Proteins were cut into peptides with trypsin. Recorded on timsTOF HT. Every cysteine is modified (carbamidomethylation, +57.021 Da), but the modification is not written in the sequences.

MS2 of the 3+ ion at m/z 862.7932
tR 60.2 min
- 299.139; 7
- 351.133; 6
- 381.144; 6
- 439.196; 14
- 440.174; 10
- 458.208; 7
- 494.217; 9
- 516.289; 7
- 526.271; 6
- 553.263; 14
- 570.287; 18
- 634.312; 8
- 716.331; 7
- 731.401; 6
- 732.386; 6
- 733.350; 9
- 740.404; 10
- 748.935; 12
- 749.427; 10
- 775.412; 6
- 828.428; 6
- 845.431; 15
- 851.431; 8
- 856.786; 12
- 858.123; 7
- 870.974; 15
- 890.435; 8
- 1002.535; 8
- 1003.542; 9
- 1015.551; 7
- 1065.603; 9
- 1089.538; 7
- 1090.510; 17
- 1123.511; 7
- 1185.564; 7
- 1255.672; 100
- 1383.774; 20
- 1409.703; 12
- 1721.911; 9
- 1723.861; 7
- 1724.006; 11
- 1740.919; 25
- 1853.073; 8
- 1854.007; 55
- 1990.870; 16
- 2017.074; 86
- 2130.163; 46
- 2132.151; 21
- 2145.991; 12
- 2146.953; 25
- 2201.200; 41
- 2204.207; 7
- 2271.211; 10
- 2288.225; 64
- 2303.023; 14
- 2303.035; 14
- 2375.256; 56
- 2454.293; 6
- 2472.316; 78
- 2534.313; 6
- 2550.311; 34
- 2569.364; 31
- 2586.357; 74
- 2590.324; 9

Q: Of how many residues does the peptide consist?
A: It has 23 residues.

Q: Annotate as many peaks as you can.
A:
ion	m/z
b3	299.139
b5-H2O	439.196
b5-NH3	440.174
y4	526.271
b6-NH3	553.263
b6	570.287
b7-NH3	716.331
b7	733.350
y6	740.404
y13(2+)	748.935
b8-H2O	828.428
precursor-H2O(3+)	856.786
y15(2+)	870.974
y8	1002.535
y8 13C	1003.542
b10	1090.510
b11-H2O	1185.564
y11	1255.672
y12	1383.774
y15	1740.919
y16	1854.007
y17	2017.074
y18	2130.163
y19	2201.200
y20-NH3	2271.211
y20	2288.225
y21	2375.256
y22-H2O	2454.293
y22	2472.316
precursor	2586.357

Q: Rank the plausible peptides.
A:
#1 NPSSALYLEDLKPGVYVITFTMK | high

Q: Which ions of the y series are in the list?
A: y4, y6, y8, y11, y12, y13, y15, y16, y17, y18, y19, y20, y21 and y22.